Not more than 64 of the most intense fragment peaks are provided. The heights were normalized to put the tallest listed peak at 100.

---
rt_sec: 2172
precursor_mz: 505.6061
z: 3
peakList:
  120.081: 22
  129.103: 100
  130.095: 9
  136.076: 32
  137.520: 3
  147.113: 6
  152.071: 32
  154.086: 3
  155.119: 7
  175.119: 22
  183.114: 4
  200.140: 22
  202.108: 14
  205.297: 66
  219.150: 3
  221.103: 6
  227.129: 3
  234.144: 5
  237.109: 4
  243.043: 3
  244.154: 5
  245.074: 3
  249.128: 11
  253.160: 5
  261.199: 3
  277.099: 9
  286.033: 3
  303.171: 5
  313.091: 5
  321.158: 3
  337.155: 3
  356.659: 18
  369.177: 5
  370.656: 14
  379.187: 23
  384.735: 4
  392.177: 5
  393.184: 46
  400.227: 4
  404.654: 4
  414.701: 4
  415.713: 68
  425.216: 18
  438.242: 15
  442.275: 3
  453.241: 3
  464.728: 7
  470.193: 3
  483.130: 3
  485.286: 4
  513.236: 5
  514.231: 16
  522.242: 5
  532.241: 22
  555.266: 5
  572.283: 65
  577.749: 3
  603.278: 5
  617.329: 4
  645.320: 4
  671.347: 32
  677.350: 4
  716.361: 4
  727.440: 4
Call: [-17.0265]-QEKYIAKVFSYR
Conf.: 99%
Other contenders: none found
Modifications: cyclisation to pyroglutamate on the N-terminus
Calculated mass: 1513.7929 Da
Matched intensity: 30%
Bonds covered: 8 of 11
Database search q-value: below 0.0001
Species: Pyrococcus furiosus
Residues the ladder does not order: Q1-K3, S10-Y11
Peak labels:
| m/z | ion |
|---|---|
| 572.283 | y4 |
| 671.347 | y5 |
| 136.076 | Imm-Y |
| 532.241 | b4 |
| 175.119 | y1 |
| 120.081 | Imm-F |
| 425.216 | y3 |
| 514.231 | b4-H2O |
| 369.177 | b3 |
| 645.320 | b5 |
| 716.361 | b6 |
| 617.329 | a5 |
| 400.227 | y6^2+ |
| 321.158 | y2-NH3 |

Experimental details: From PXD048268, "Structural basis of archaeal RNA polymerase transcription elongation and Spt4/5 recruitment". Derived from Pyrococcus furiosus. Protease for the digest: trypsin. Instrument used: Q Exactive HF.